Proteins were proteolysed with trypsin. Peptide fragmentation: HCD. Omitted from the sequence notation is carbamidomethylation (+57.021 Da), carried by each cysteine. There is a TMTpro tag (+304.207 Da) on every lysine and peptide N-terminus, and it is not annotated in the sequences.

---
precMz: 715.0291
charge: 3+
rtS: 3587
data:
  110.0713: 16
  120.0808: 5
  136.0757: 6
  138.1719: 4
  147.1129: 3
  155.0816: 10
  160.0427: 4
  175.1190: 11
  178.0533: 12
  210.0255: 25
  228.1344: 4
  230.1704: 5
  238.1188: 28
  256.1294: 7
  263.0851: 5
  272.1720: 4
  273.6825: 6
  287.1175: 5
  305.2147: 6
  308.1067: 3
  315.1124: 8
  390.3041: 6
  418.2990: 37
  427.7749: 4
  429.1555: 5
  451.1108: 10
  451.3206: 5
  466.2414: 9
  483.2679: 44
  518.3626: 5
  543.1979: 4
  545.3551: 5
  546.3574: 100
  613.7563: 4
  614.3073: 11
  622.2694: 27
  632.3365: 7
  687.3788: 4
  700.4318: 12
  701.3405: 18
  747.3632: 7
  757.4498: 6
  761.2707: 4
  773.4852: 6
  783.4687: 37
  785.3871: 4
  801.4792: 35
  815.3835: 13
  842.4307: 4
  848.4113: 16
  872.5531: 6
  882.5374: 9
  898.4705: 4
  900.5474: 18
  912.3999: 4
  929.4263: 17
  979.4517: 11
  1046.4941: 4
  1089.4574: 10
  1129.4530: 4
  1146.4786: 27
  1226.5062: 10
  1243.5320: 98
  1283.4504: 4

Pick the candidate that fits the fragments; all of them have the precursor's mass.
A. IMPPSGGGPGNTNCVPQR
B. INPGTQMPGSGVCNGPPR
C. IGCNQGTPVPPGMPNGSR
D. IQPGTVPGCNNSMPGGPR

D, namely IQPGTVPGCNNSMPGGPR.

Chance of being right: 99%
Annotation:
ion	m/z
internal-PG	155.08
y1	175.12
internal-PGT-H2O	238.12
internal-PGT	256.13
y2	272.17
intact tag	305.21
internal-PGC	315.11
a1	390.30
b1	418.30
internal-PGCN	429.16
y5-NH3	466.24
y5	483.27
a2	518.36
internal-PGCNN	543.20
b2	546.36
y12-NH3^2	613.76
y6	614.31
y12^2	622.27
b4	700.43
y7	701.34
a5	773.49
b5-H2O	783.47
b5	801.48
y8	815.38
a6	872.55
b6-H2O	882.54
b6	900.55
y9-NH3	912.40
y9	929.43
y10	1089.46
y11-NH3	1129.45
y11	1146.48
y12-NH3	1226.51
y12	1243.53